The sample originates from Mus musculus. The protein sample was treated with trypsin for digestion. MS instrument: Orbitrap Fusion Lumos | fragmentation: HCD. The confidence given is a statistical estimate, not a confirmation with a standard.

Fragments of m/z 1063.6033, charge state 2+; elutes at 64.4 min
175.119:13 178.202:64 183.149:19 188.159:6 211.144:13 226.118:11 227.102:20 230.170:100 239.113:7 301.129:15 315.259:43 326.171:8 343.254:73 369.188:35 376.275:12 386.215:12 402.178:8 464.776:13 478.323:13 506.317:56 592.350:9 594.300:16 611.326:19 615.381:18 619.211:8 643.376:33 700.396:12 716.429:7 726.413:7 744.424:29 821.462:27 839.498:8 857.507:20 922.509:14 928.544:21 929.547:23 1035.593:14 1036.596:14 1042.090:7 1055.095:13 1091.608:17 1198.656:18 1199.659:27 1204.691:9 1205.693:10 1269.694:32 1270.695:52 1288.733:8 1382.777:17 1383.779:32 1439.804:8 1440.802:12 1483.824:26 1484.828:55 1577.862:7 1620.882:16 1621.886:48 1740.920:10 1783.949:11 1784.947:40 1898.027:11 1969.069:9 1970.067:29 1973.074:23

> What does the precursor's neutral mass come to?
2125.192 Da, obtained as 2 × (m/z − 1.00728).

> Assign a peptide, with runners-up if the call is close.
[TMT6plex]-IYHTIAYLTPLPQPNR (0.99)

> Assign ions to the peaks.
y1 +R 175.119, y3 +PN 386.215, y5 +PQ 611.326, y7 +PL 821.462, y8 +T 922.509, y9 +L 1035.593, y10 +Y 1198.656, y11 +A 1269.694, y12 +I 1382.777, y13 +T 1483.824, y14 +H 1620.882, y15 +Y 1783.949, b1 +[TMT6plex]-I 343.254, b2 +Y 506.317, b3 +H 643.376, b4 +T 744.424, b5 +I 857.507, b6 +A 928.544, b7 +Y 1091.608, b8 +L 1204.691, y3-NH3 369.188, y5-NH3 594.300, b4-H2O 726.413, b5-H2O 839.498, a1 315.259, a2 478.323, a3 615.381, a4 716.429, parent-NH3++ 1055.095, internal-PL-CO 183.149, internal-PL 211.144, internal-PQ 226.118, internal-HT 239.113, internal-YH 301.129, internal-YHT 402.178, whole tag 230.170, b6 isotope 929.547, y9 isotope 1036.596, y10 isotope 1199.659, b8 isotope 1205.693

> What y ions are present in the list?
y1, y3, y5, y7, y8, y9, y10, y11, y12, y13, y14 and y15.

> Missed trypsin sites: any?
There are none.

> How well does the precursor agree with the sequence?
Since the calculated m/z is 1063.6016, the error works out to +1.6 ppm.

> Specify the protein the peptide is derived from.
Microsomal glutathione S-transferase 1 (Mgst1, Q91VS7), residues 115 to 130.